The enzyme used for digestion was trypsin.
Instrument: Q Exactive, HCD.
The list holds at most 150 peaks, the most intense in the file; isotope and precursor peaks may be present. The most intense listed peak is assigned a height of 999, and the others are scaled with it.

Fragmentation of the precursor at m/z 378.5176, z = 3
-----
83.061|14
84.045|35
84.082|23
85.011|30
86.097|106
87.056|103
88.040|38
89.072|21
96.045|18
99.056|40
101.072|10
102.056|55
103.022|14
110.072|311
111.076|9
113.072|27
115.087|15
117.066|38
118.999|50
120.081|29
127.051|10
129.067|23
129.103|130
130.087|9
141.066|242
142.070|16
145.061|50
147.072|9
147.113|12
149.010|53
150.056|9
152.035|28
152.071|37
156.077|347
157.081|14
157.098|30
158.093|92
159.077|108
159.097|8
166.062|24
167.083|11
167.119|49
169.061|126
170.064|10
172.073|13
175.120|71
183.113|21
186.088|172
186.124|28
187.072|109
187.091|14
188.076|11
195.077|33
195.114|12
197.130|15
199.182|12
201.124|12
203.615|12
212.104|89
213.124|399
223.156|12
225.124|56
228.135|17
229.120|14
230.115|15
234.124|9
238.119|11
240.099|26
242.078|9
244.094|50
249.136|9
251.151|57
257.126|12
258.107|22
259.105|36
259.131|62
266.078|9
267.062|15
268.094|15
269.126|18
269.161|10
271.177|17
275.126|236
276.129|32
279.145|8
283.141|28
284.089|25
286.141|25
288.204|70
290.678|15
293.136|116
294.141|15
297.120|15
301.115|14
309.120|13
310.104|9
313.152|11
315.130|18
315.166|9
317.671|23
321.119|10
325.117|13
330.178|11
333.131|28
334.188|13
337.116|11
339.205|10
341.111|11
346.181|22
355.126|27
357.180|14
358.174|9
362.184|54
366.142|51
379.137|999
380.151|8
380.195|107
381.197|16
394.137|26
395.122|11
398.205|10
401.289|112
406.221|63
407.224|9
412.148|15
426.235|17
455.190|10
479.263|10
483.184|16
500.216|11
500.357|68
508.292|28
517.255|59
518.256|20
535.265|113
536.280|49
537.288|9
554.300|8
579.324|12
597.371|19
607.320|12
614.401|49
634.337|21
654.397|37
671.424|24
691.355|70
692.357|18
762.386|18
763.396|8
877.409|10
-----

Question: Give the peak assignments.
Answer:
156.08 y1 +H
293.14 y2 +H
147.07 y2^2+
406.22 y3 +I
203.62 y3^2+
535.27 y4 +E
634.34 y5 +V
317.67 y5^2+
691.36 y6 +G
346.18 y6^2+
762.39 y7 +A
186.09 b2 +AN
257.13 b3 +A
500.22 b6 +DAG
275.13 y2-18
517.26 y4-18
259.13 y4-18^2+
169.06 b2-17
240.10 b3-17
355.13 b4-17
483.18 b6-17
158.09 a2
228.14 int AGV
244.09 int DAG
286.14 int GVE
301.12 int NAD
315.13 int ADAG
357.18 int AGVE
362.18 int EIH-18
380.20 int EIH
479.26 int VEIH
84.05 Imm-E-18
86.10 Imm-L/I
87.06 Imm-N
88.04 Imm-D
102.06 Imm-E
110.07 Imm-H
111.08 Imm-H isotope
157.08 y1 isotope
159.10 a2 isotope
170.06 b2-17 isotope
187.09 b2 isotope
276.13 y2-18 isotope
294.14 y2 isotope
381.20 int EIH isotope
407.22 y3 isotope
518.26 y4-18 isotope
692.36 y6 isotope
763.40 y7 isotope

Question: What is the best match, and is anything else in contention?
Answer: ANADAGVEIHH
Match probability: 99%

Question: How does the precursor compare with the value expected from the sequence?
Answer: Computed m/z 378.5160, giving +4.3 ppm error.